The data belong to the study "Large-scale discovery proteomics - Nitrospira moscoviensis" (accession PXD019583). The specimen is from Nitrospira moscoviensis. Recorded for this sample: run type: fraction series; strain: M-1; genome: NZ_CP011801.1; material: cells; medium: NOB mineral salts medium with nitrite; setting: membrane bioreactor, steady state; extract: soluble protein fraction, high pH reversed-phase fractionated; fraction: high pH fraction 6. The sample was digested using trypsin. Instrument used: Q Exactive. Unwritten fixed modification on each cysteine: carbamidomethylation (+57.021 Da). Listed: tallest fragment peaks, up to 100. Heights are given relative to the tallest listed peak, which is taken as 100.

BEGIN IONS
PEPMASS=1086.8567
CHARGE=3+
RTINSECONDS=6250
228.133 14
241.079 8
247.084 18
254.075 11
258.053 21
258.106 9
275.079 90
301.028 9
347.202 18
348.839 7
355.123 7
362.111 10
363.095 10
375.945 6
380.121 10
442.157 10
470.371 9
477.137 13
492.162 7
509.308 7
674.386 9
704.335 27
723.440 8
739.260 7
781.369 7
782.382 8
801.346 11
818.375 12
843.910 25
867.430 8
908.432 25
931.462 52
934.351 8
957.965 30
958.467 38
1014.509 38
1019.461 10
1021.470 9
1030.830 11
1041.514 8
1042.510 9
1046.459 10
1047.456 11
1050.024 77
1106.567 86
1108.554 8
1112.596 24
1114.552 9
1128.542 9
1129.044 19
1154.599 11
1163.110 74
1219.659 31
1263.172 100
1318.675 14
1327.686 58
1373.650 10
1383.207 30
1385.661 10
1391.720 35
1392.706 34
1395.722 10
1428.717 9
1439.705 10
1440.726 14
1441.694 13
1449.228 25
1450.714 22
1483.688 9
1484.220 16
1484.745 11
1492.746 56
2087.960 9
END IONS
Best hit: NCSDQESLLLALVENLQREDLNPMETAR
Match confidence: secure, 99%
Formula: C134H224N40O50S2; Calculated monoisotopic mass: 3257.5656 Da; Error: -5.3 ppm; Explained intensity: 73%; Backbone bonds with an ion: 18 of 27; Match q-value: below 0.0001; Protein: Chromosomal partitioning protein ParB (parB, A0A0K2G720); Location: 104-131; Observed mass: 3257.548 Da; Order not fixed by the main ion series: N1-C2, N15-R18, E19-D20, P23-E25, T26-R28
Peak identities: internal NL = 228.133; a2 = 247.084; b2-NH3 = 258.053; internal QE = 258.106; b2 = 275.079; y3 = 347.202; b3 = 362.111; internal CSD = 363.095; b4 = 477.137; y6 = 704.335; y7-NH3 = 801.346; y7 = 818.375; y14++ = 843.910; y15++ = 908.432; y8 = 931.462; b8 = 934.351; y16++ = 957.965; y16++ isotope = 958.467; y17++ = 1014.509; y18-NH3++ = 1041.514; b18++ = 1042.510; y18++ = 1050.024; y19++ = 1106.567; y20-NH3++ = 1154.599; y20++ = 1163.110; y21++ = 1219.659; y22++ = 1263.172; y23-H2O++ = 1318.675; y23++ = 1327.686; y24-NH3++ = 1383.207; y24++ = 1391.720; y25-NH3++ = 1440.726; y25++ = 1449.228; y26-NH3++ = 1484.220; y26++ = 1492.746